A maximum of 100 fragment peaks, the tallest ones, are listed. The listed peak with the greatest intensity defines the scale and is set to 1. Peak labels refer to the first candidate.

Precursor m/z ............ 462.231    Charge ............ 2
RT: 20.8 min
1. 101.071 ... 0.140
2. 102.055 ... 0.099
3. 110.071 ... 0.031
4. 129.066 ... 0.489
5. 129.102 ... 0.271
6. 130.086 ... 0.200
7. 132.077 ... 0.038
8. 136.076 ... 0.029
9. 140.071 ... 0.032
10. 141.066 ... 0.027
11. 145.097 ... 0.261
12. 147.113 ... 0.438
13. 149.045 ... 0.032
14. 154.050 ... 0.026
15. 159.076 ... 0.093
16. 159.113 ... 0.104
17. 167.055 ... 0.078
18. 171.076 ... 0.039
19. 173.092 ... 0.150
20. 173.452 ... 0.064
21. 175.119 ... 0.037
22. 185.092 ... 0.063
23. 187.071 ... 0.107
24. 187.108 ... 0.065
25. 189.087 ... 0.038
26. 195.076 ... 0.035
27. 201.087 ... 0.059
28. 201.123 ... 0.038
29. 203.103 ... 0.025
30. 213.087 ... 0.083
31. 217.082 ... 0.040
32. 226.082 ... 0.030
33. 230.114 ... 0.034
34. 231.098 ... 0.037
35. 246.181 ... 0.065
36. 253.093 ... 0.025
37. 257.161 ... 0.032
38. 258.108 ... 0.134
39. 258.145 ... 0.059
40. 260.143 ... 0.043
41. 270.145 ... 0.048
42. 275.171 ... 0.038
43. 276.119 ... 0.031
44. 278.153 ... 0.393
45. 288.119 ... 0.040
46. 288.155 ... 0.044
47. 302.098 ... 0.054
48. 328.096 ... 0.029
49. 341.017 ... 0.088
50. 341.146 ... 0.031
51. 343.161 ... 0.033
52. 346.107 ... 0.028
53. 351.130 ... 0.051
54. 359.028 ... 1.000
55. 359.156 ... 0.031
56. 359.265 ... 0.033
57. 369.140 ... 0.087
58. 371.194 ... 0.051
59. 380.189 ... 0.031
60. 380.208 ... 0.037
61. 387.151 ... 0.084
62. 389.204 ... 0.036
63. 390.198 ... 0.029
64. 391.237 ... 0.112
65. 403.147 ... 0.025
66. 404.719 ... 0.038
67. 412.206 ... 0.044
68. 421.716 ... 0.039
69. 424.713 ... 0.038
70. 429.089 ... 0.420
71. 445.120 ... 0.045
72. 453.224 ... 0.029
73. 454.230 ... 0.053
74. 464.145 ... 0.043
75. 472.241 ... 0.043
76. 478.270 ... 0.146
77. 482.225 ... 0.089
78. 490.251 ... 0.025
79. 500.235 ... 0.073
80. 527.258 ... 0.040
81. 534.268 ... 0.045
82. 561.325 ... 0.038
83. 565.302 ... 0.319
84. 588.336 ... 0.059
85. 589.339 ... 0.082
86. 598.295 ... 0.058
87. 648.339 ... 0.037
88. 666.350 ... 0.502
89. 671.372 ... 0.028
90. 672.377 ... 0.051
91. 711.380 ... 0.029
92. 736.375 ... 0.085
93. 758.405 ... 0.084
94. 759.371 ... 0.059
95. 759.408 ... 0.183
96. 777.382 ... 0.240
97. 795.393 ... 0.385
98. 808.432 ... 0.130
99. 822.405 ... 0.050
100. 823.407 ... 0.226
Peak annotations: y1 at 147.113 | y2 at 278.153 | y3 at 391.237 | y4 at 478.270 | y5 at 565.302 | y6 at 666.350 | y7 at 795.393 | b2 at 129.066 | b3 at 258.108 | b4 at 359.156 | y1-H2O at 129.102 | y1-NH3 at 130.086 | y2-H2O at 260.143 | y6-H2O at 648.339 | y7-H2O at 777.382 | y8-H2O++ at 424.713 | b4-H2O at 341.146 | a2 at 101.071 | a3 at 230.114 | prec-H2O++ at 453.224 | internal SSI-H2O at 270.145 | internal TSS at 276.119 | internal SSI at 288.155 | internal TSSI at 389.204 | Imm-E at 102.055
Rank 1: GAETSSIMK
P(correct): 99%
Modifications: none | Chemical formula: C37H66N10O15S | Theoretical neutral mass: 922.4430 Da | Matched intensity: 43% | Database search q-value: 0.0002 | Residues the ladder does not order: G1-A2

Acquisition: The study's record names Sulfurospirillum multivorans and Sulfurospirillum cavolei NBRC 109482. Proteins were digested with trypsin. The spectra come from Orbitrap Fusion, and fragmentation was by HCD.